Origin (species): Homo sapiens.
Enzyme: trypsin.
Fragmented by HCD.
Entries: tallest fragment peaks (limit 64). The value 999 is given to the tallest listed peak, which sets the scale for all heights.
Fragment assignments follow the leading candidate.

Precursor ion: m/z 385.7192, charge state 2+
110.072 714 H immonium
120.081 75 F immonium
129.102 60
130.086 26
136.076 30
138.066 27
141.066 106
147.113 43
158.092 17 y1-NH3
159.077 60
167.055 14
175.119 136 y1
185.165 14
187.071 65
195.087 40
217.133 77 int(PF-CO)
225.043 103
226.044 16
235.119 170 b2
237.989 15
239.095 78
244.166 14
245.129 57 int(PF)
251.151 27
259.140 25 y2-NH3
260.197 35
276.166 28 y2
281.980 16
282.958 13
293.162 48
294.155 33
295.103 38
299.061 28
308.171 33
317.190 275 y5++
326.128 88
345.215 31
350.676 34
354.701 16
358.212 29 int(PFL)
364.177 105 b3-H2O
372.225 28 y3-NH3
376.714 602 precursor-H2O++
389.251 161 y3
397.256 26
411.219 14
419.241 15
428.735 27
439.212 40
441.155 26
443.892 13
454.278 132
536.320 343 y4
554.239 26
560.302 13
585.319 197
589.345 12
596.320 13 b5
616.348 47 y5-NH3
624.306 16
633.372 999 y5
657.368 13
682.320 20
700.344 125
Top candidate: HPFLTR (confidence 98%)
Mods: none; Molecular formula: C36H55N11O8; Theoretical neutral mass: 769.4235 Da; Explained intensity: 68%; Neutral mass: 769.424 Da